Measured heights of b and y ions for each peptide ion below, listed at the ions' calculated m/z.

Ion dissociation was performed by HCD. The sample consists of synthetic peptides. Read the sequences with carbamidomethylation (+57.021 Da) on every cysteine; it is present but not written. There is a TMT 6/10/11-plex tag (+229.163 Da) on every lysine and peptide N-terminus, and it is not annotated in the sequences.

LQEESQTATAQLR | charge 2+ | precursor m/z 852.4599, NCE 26
343.2543: 1000 b1
175.1190: 545 y1
471.3128: 455 b2
600.3555: 364 b3
729.3980: 364 b4
1361.6655: 273 y12
975.5218: 182 y9
1104.5643: 182 y10
1233.6069: 182 y11
288.2030: 91 y2
416.2616: 91 y3
487.2987: 91 y4
588.3464: 91 y5
659.3835: 91 y6
760.4312: 91 y7
816.4301: 91 b5
944.4886: 91 b6
1116.5735: 91 b8
1529.8009: 91 b12

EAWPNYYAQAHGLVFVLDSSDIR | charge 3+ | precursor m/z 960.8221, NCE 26
288.2030: 1000 y2
915.4623: 710 b14++
865.9280: 600 b13++
577.2940: 500 y5
780.8753: 450 b11++
809.3860: 450 b12++
1297.1317: 440 b21++
1051.5419: 380 y9
729.3910: 370 y13++
827.4249: 330 b5
1320.7158: 290 y12
616.3292: 270 b3
1152.5862: 270 b18++
1038.5306: 240 b16++
1150.6102: 220 y10
805.4050: 180 y7
990.4882: 160 b6
1153.5516: 160 b7
1423.6843: 160 b10
692.3210: 150 y6
904.4734: 150 y8
988.9965: 150 b15++
175.1190: 130 y1
1133.0686: 130 y20++
1457.7747: 130 y13
1352.6472: 100 b9
359.2128: 90 b1
430.2499: 90 b2
764.9095: 90 y14++
1224.5887: 90 b8
1263.6943: 90 y11
1353.6737: 90 b22++
1095.0728: 80 b17++
1196.1022: 60 b19++

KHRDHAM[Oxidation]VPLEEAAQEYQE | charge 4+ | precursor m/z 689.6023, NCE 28
663.6962: 1000 b13+++
640.0172: 706 b12+++
773.0756: 588 b16+++
687.3752: 529 b14+++
730.0614: 412 b15+++
597.0030: 235 b11+++
276.1190: 177 y2
725.4111: 177 b8++
148.0604: 118 y1
439.1823: 118 y3
553.9888: 118 b10+++
959.5221: 118 b12++
1030.5592: 118 b14++
995.0406: 59 b13++

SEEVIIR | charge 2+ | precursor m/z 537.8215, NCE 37
175.1190: 1000 y1
674.3558: 980 b4
787.4399: 700 b5
575.2874: 570 b3
900.5240: 300 b6
500.3555: 150 y4
629.3981: 120 y5
288.2030: 110 y2
446.2448: 110 b2
758.4407: 80 y6
317.2022: 50 b1
401.2871: 40 y3

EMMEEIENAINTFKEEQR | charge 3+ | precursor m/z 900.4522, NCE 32
1199.0896: 1000 b16++
879.3790: 930 b5
303.1775: 830 y2
789.9255: 650 y11++
1263.1189: 580 b17++
1235.5486: 550 b8
1171.0719: 520 y17++
992.4630: 510 b6
1280.6797: 480 y8
1121.5056: 460 b7
359.2128: 450 b1
561.2627: 450 y4
1105.5516: 400 y16++
975.5101: 350 y14++
1306.5857: 350 b9
910.9888: 340 y13++
175.1190: 330 y1
1134.5682: 330 b15++
750.3364: 280 b4
854.4468: 270 y12++
1040.0314: 260 y15++
640.8434: 250 y8++
697.3855: 250 y9++
583.8220: 210 y7++
621.2938: 210 b3
490.2533: 190 b2
432.2201: 180 y3
732.9041: 160 y10++
1070.0470: 150 b14++
918.5206: 140 y5
1065.5890: 140 y6
1393.7637: 140 y9
1419.6697: 140 b10
533.2982: 120 y6++
1166.6367: 110 y7

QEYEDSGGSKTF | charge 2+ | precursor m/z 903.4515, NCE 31
894.4042: 1000 b5
912.4988: 760 y7
487.2714: 330 b2
1319.6317: 260 y10
770.3882: 250 b10++
820.9120: 240 b11++
1027.5258: 220 y8
358.2288: 210 b1
1448.6743: 210 y11
779.3773: 180 b4
1156.5684: 170 y9
650.3347: 110 b3
825.4668: 100 y6
981.4363: 100 b6
768.4453: 80 y5
1095.4792: 80 b8
1182.5112: 80 b9
624.3918: 70 y3
1038.4578: 60 b7
711.4238: 50 y4